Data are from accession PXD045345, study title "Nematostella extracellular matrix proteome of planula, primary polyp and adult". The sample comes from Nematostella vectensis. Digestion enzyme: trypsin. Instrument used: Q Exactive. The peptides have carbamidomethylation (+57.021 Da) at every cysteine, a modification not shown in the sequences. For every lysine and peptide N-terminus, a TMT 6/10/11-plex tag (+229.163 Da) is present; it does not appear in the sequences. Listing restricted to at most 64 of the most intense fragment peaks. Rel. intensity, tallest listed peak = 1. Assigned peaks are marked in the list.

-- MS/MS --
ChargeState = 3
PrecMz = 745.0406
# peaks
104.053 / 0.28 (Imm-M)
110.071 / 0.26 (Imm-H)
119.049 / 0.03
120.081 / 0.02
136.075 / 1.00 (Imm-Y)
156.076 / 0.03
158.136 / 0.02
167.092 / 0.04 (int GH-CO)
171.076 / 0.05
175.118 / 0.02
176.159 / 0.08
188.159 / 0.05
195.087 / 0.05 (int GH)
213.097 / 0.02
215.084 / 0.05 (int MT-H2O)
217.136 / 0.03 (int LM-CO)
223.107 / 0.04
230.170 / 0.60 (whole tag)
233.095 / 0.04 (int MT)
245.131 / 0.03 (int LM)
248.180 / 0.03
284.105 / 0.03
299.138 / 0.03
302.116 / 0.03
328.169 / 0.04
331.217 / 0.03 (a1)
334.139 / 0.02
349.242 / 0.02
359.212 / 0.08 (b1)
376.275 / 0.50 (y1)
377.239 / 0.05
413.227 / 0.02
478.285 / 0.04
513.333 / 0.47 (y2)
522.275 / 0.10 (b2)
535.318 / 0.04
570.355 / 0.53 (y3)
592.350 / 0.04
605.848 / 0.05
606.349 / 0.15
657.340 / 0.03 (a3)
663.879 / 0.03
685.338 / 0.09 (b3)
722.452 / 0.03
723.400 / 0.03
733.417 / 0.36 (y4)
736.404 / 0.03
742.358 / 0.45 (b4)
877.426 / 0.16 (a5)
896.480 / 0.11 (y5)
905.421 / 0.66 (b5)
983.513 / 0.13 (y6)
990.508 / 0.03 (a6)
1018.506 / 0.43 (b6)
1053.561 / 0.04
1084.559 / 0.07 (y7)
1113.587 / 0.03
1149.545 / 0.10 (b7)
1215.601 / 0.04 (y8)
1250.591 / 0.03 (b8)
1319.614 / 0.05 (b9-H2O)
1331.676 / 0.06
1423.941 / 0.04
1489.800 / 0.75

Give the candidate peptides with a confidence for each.
EYYGYLMTSYYGHK
Est. probability: 0.99

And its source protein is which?
Short-chain collagen C4 (NEMVEDRAFT_v1g139694, A7SZZ4), residues 58 to 71; it is shared, with other genes numbering 2.

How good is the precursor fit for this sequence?
Taking 745.0395 as the calculated m/z, the error equals +1.5 ppm.

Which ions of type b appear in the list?
b1, b2, b3, b4, b5, b6, b7 and b8.

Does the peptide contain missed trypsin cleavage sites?
No missed sites.